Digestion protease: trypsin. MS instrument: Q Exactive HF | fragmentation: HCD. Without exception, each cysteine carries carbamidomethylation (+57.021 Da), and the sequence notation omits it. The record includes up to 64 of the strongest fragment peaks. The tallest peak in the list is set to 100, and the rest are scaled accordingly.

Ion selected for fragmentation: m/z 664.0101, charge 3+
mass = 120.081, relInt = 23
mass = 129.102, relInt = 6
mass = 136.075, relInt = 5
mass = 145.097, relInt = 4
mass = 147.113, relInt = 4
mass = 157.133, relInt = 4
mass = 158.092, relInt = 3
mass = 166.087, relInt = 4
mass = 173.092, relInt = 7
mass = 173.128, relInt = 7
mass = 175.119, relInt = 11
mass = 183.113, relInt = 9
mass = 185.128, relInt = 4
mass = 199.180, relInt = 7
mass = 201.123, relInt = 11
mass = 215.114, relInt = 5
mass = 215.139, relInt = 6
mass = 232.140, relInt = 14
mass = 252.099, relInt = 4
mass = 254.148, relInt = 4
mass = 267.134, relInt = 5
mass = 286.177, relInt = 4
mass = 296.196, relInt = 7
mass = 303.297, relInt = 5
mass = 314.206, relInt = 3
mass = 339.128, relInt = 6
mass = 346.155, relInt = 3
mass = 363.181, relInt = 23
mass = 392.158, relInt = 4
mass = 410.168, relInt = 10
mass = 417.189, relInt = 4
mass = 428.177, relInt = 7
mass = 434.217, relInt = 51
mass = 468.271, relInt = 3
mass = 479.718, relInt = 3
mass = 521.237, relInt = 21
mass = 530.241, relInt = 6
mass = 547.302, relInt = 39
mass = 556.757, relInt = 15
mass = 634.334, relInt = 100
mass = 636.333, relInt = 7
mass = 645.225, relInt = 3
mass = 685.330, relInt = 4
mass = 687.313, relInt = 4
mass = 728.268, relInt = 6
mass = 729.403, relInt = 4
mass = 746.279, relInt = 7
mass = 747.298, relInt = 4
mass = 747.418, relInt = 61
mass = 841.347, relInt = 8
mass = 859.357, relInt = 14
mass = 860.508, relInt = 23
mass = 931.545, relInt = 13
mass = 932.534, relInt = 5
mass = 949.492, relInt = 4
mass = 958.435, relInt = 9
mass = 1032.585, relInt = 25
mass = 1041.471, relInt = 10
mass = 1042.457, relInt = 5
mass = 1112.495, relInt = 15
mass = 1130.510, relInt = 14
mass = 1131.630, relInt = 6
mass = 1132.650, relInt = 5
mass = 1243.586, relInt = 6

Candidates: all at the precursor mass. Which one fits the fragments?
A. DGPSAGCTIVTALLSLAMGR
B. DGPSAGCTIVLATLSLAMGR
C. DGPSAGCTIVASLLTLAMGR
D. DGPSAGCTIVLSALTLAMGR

Which one? A, DGPSAGCTIVTALLSLAMGR.

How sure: 0.99
Peak annotations:
* 175.12 = y1
* 232.14 = y2
* 363.18 = y3
* 434.22 = y4
* 547.30 = y5
* 634.33 = y6
* 747.42 = y7
* 860.51 = y8
* 931.55 = y9
* 1032.59 = y10
* 428.18 = b5
* 645.23 = b7
* 746.28 = b8
* 859.36 = b9
* 958.44 = b10
* 1130.51 = b12
* 1243.59 = b13
* 158.09 = y1-17
* 215.11 = y2-17
* 346.16 = y3-17
* 417.19 = y4-17
* 729.40 = y7-18
* 252.10 = b3-18
* 339.13 = b4-18
* 410.17 = b5-18
* 728.27 = b8-18
* 841.35 = b9-18
* 1041.47 = b11-18
* 1112.50 = b12-18
* 145.10 = int. TA-28
* 157.13 = int. AL-28
* 173.09 = int. TA
* 173.13 = int. VT-28
* 183.11 = int. VT-18
* 185.13 = int. AL
* 201.12 = int. VT
* 215.14 = int. TI
* 286.18 = int. TAL
* 296.20 = int. TIV-18
* 314.21 = int. TIV